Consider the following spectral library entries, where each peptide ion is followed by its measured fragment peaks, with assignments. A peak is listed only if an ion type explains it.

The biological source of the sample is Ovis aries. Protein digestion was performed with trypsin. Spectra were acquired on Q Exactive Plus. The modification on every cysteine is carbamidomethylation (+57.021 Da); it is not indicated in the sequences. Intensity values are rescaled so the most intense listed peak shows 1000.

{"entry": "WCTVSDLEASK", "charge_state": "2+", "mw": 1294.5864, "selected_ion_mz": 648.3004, "msms": {"102.0553": [56, "Imm-E"], "129.1023": [216, "y_1-H2O"], "130.0862": [115, "y_1-NH3"], "147.1127": [224, "y_1"], "159.0916": [1000, "Imm-W"], "173.1284": [53, "int(TV-CO)"], "201.1228": [93, "int(TV)"], "234.1447": [156, "y_2"], "305.1823": [224, "y_3"], "319.1217": [129, "a_2"], "347.1169": [132, "b_2"], "416.2136": [59, "y_4-H2O"], "434.2239": [152, "y_4"], "445.1906": [82, "int(SDLE)"], "547.3085": [182, "y_5"], "662.3354": [106, "y_6"], "749.3666": [404, "y_7"], "848.4352": [180, "y_8"], "949.4825": [290, "y_9"], "1109.5149": [117, "y_10"]}}
Assignment confidence: confident, 99%

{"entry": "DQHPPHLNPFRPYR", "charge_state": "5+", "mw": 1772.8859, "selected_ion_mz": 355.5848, "msms": {"136.0756": [265, "Imm-Y"], "175.1188": [477, "y_1"], "223.1551": [147, "int(HL-CO)"], "235.1193": [248, "int(HP)"], "251.1500": [277, "int(HL)"], "279.1587": [152, "y_6^3"], "304.1739": [201, "int(FR)"], "369.7058": [846, "y_5^2"], "400.5539": [159, "y_9^3"], "409.7203": [232, "y_6-NH3^2"], "418.2330": [1000, "y_6^2"], "435.2343": [653, "y_3"], "475.2535": [265, "y_7^2"], "531.7953": [345, "y_8^2"], "600.3252": [271, "y_9^2"], "648.8499": [299, "y_10^2"], "721.3785": [232, "y_5-NH3"]}}
Assignment confidence: confident, 99%

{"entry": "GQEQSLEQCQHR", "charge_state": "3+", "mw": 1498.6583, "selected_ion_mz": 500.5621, "msms": {"110.0714": [450, "Imm-H"], "169.0606": [680, "b_2-NH3"], "173.1283": [703, "int(SL-CO)"], "175.1188": [684, "y_1"], "186.0872": [644, "b_2"], "201.1230": [291, "int(SL)"], "240.0976": [462, "int(QE-H2O)"], "258.1091": [198, "int(QE)"], "312.1791": [409, "y_2"], "356.1543": [199, "y_5-NH3^2"], "420.1815": [249, "y_6-H2O^2"], "429.1873": [169, "y_6^2"], "440.2369": [292, "y_3"], "485.7287": [149, "y_7^2"], "529.2462": [216, "y_8^2"], "584.7649": [294, "y_9-NH3^2"], "600.2662": [721, "y_4"], "711.2968": [312, "y_5-NH3"], "728.3238": [876, "y_5"], "839.3554": [157, "y_6-H2O"], "840.3424": [214, "y_6-NH3"], "857.3665": [1000, "y_6"], "970.4505": [269, "y_7"], "1057.4827": [496, "y_8"]}}
Assignment confidence: confident, 99%

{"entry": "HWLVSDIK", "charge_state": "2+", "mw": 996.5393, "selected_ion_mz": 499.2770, "msms": {"72.0815": [69, "Imm-V"], "84.0813": [242, "Imm-K-NH3"], "86.0969": [407, "Imm-L/I"], "88.0398": [31, "Imm-D"], "110.0716": [1000, "Imm-H"], "129.1023": [333, "y_1-H2O"], "130.0863": [274, "y_1-NH3"], "147.1127": [512, "y_1"], "159.0916": [122, "Imm-W"], "185.1648": [40, "int(LV-CO)"], "213.1595": [55, "int(LV)"], "242.1860": [50, "y_2-H2O"], "260.1966": [393, "y_2"], "272.1753": [87, "int(WL-CO)"], "296.1503": [382, "a_2"], "300.1696": [124, "int(WL)"], "302.1345": [41, "int(VSD)"], "324.1450": [446, "b_2"], "375.2233": [28, "y_3"], "399.2390": [27, "int(WLV)"], "415.2183": [69, "int(LVSD)"], "419.2182": [102, "b_3-H2O"], "437.2291": [108, "b_3"], "462.2552": [76, "y_4"], "536.2980": [51, "b_4"], "561.3238": [45, "y_5"], "674.4078": [66, "y_6"], "738.3561": [78, "b_6"], "860.4874": [36, "y_7"]}}
Assignment confidence: confident, 99%